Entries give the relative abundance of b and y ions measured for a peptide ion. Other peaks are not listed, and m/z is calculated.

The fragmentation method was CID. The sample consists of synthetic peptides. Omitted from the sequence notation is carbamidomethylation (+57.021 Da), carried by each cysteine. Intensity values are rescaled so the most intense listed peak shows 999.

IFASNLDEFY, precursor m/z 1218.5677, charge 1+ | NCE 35
(533.272, 70) b5,(573.219, 20) y4,(646.356, 100) b6,(686.303, 20) y5
(761.383, 150) b7,(800.346, 50) y6,(887.378, 70) y7,(890.425, 400) b8
(958.415, 110) y8,(1037.494, 999) b9,(1105.484, 20) y9

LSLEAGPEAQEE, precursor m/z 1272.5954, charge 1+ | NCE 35
(405.162, 20) y3,(476.199, 20) y4,(571.309, 30) b6,(605.241, 30) y5
(668.361, 60) b7,(702.294, 659) y6,(759.316, 999) y7,(797.404, 230) b8
(830.353, 739) y8,(868.441, 400) b9,(959.395, 290) y9,(996.500, 719) b10
(1072.479, 440) y10,(1125.542, 919) b11,(1159.511, 70) y11

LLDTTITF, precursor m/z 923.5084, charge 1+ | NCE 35
(342.202, 59) b3,(380.218, 12) y3,(443.250, 71) b4,(481.266, 71) y4
(544.298, 416) b5,(582.313, 48) y5,(657.382, 999) b6,(697.340, 24) y6
(758.429, 571) b7

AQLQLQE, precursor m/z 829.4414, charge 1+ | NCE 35
(276.119, 20) y2,(313.187, 160) b3,(389.203, 80) y3,(441.246, 240) b4
(517.262, 140) y4,(554.330, 939) b5,(630.346, 340) y5,(682.388, 999) b6
(758.404, 10) y6

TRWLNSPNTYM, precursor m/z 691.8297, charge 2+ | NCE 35
(258.156, 160) b2,(313.122, 400) y2,(336.185, 360) b5(2+),(414.169, 120) y3
(428.227, 200) b7(2+),(528.212, 40) y4,(535.773, 160) b9(2+),(557.319, 360) b4
(617.304, 999) b10(2+),(625.265, 519) y5,(671.362, 599) b5,(712.297, 360) y6
(758.394, 559) b6,(826.340, 160) y7,(969.490, 120) b8,(1070.538, 440) b9
(1125.503, 200) y9,(1233.601, 40) b10

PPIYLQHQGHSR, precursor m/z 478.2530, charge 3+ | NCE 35
(175.119, 30) y1,(195.113, 20) b2,(262.151, 30) y2,(292.649, 30) y5(2+)
(308.197, 30) b3,(361.178, 110) y6(2+),(399.210, 40) y3,(425.235, 100) b7(2+)
(456.231, 370) y4,(471.260, 90) b4,(481.749, 10) y8(2+),(489.264, 170) b8(2+)
(517.775, 40) b9(2+),(563.281, 210) y9(2+),(584.344, 260) b5,(586.304, 30) b10(2+)
(619.823, 260) y10(2+),(629.820, 30) b11(2+),(668.349, 999) y11(2+),(712.403, 150) b6
(721.349, 80) y6,(849.407, 100) y7

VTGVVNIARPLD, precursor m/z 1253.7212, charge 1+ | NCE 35
(357.213, 20) b4,(456.282, 60) b5,(500.283, 999) y4,(570.325, 90) b6
(571.320, 529) y5,(683.409, 460) b7,(684.404, 490) y6,(754.446, 729) b8
(798.447, 300) y7,(897.515, 230) y8,(910.547, 10) b9,(996.584, 220) y9
(1053.605, 859) y10,(1120.684, 70) b11,(1154.653, 160) y11

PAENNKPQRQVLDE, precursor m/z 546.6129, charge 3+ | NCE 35
(169.097, 89) b2,(263.087, 222) y2,(298.140, 67) b3,(376.171, 44) y3
(412.183, 111) b4,(444.233, 44) y7(2+),(475.240, 22) y4,(492.759, 355) y8(2+)
(518.270, 44) b9(2+),(526.226, 111) b5,(556.807, 22) y9(2+),(582.299, 67) b10(2+)
(613.828, 111) y10(2+),(631.834, 289) b11(2+),(654.321, 133) b6,(670.849, 178) y11(2+)
(688.376, 422) b12(2+),(735.371, 843) y12(2+),(745.889, 999) b13(2+),(759.400, 22) y6
(770.889, 800) y13(2+),(984.511, 244) y8

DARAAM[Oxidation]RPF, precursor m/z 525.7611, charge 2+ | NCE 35
(263.139, 50) y2,(343.172, 20) b3,(394.695, 130) b7(2+),(432.729, 10) y7(2+)
(443.222, 10) b8(2+),(468.248, 999) y8(2+),(485.247, 50) b5,(632.282, 10) b6
(637.313, 20) y5,(708.350, 50) y6,(788.383, 10) b7